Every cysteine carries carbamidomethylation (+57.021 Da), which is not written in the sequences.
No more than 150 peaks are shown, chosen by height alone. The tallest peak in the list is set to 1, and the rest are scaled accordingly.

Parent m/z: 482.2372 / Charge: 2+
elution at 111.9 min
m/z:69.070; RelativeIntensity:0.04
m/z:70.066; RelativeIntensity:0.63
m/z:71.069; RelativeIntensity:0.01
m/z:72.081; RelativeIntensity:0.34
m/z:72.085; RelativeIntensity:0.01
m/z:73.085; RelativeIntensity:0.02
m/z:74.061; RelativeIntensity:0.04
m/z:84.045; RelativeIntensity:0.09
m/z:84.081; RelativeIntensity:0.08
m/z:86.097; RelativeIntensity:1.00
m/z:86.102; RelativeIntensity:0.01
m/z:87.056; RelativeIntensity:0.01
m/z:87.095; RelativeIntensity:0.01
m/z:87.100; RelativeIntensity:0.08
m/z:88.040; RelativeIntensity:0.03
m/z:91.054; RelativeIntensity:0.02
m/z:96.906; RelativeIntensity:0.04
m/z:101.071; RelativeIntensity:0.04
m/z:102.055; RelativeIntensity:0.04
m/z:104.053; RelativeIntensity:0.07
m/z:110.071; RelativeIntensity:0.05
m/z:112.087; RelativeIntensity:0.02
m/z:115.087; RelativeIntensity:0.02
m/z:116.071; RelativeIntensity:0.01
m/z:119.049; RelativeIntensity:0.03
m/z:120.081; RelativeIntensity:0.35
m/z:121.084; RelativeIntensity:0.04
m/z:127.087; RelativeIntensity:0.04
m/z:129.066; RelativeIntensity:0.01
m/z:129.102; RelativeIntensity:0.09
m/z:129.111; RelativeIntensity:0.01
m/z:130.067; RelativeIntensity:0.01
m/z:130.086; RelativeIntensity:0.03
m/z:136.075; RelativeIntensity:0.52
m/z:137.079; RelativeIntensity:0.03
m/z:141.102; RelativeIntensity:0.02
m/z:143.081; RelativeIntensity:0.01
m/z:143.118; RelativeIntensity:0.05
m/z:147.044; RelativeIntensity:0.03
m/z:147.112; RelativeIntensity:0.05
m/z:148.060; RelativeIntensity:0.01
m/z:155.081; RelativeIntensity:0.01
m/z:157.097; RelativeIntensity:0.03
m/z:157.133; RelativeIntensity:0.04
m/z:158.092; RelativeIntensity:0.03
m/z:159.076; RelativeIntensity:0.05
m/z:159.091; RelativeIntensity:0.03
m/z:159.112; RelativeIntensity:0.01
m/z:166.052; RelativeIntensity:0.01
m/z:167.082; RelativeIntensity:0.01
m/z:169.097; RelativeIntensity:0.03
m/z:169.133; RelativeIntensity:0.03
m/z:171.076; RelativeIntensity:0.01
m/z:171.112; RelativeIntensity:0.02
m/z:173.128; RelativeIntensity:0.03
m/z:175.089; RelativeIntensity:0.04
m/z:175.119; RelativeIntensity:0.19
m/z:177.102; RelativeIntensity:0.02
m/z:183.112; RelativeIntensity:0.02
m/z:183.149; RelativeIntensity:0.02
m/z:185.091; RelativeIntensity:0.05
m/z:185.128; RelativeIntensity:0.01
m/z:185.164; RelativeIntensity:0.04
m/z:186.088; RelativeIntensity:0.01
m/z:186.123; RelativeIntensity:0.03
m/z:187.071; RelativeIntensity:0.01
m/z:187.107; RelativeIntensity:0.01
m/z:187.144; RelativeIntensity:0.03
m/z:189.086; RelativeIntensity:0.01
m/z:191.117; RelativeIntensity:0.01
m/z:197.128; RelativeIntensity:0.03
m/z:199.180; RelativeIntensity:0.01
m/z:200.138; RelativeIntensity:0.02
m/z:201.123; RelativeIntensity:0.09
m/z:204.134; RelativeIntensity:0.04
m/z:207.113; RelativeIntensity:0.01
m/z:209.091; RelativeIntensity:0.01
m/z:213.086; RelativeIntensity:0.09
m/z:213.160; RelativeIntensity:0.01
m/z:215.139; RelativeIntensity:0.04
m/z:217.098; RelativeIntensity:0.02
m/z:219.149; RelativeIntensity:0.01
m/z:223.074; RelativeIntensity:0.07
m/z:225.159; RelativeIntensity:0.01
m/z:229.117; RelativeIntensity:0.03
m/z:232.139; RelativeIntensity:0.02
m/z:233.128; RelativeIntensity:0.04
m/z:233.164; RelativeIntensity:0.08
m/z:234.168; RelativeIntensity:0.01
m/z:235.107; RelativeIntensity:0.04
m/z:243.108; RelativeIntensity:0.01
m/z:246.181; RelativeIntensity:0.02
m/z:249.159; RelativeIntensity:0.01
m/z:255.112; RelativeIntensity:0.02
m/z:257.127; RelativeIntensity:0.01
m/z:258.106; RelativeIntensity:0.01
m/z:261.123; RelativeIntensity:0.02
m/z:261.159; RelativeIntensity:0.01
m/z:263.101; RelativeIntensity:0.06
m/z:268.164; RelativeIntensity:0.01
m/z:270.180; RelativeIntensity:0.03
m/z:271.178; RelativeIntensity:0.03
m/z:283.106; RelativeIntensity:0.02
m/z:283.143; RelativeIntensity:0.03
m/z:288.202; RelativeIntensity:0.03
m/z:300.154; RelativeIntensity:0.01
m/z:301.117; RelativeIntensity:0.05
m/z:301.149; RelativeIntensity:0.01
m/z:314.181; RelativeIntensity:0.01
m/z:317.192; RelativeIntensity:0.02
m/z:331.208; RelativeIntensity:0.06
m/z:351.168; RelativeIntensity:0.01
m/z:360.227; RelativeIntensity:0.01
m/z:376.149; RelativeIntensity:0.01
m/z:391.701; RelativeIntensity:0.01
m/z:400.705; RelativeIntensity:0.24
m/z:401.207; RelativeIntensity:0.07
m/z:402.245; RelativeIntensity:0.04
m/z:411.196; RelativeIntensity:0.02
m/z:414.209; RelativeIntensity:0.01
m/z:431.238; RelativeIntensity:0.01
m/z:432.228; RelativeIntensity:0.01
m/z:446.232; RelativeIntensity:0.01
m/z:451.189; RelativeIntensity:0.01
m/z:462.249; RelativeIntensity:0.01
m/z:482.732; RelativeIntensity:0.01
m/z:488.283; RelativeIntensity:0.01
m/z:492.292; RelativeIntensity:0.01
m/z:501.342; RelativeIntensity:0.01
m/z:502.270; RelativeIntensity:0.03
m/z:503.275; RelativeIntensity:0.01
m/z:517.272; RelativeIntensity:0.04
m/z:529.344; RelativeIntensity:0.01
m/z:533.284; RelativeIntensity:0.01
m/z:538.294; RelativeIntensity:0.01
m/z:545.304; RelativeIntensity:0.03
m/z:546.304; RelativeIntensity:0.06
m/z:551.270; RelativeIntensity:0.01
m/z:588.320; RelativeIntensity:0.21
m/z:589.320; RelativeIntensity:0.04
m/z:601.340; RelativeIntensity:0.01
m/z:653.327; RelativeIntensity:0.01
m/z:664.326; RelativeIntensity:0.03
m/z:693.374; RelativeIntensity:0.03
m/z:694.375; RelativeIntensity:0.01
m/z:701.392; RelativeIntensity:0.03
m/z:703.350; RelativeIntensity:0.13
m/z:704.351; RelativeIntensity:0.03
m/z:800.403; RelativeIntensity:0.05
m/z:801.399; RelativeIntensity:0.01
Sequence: YPDWNLR
Assignment confidence: 99%
Modified residues: none
Calculated mass: 962.4610 Da
Bond coverage: 6 of 6
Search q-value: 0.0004
Peak annotations:
| m/z | ion |
|---|---|
| 70.066 | immonium P |
| 71.069 | immonium P isotope |
| 86.097 | immonium L/I |
| 87.056 | immonium N |
| 88.040 | immonium D |
| 112.087 | immonium R-17 |
| 136.075 | immonium Y |
| 137.079 | immonium Y isotope |
| 158.092 | y1-17 |
| 159.091 | immonium W |
| 175.119 | y1 |
| 185.091 | int PD-28 |
| 213.086 | int PD |
| 233.128 | a2 |
| 261.123 | b2 |
| 271.178 | y2-17 |
| 288.202 | y2 |
| 376.149 | b3 |
| 391.701 | y6-18^2+ |
| 400.705 | y6^2+ |
| 401.207 | y6^2+ isotope |
| 402.245 | y3 |
| 414.209 | int WNL |
| 588.320 | y4 |
| 589.320 | y4 isotope |
| 703.350 | y5 |
| 704.351 | y5 isotope |
| 800.403 | y6 |

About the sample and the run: The sample was obtained from Phormidium sp. OSCR. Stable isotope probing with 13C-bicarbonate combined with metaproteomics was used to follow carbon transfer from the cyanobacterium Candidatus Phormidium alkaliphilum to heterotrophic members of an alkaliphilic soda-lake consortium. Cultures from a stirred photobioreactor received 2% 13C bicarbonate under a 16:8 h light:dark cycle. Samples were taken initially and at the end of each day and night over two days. Sample conditions: material: cell pellet; treatment: 13C-bicarbonate (2% 13C); setting: stirred photobioreactor, 16:8 h light:dark. Proteins were proteolysed with trypsin. Acquisition: HCD on Q Exactive.